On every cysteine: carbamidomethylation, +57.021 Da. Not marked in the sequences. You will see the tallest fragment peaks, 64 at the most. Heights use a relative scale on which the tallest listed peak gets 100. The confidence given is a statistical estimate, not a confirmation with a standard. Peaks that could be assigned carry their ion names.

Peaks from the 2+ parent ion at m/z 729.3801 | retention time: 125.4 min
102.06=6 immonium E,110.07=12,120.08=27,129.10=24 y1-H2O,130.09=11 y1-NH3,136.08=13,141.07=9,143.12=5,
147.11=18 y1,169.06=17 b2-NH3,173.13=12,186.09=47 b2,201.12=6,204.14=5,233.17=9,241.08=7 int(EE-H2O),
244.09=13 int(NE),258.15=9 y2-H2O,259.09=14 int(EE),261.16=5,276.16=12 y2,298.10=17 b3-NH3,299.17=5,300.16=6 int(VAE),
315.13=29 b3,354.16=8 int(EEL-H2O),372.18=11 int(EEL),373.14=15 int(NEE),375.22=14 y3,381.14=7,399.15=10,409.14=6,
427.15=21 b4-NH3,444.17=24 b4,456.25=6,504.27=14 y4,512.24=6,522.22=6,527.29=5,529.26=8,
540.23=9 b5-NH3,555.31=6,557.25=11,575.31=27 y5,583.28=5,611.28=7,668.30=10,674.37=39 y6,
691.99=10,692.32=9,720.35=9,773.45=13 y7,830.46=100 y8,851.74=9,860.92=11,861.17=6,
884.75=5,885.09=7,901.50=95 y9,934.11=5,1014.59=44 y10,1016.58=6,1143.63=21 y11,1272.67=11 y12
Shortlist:
#1 ANEELAGVVAEVQ[Deamidated]K - 99%
Chemical formula: C62H104N16O24; Precursor mass error: +3.2 ppm; Explained intensity: 72%; Bond coverage: 12 of 13; Protein's organism: Mus musculus; Precursor neutral mass: 1456.746 Da; Stretches of unproven order: A1-N2

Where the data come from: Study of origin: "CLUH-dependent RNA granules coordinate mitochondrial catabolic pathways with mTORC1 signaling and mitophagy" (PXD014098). In terms of species, the sample is from Mus musculus. Conditions of this sample: material: primary hepatocytes; genotype: liver-specific Cluh knockout. The digest was prepared with trypsin. Instrument and fragmentation method: Q Exactive, HCD.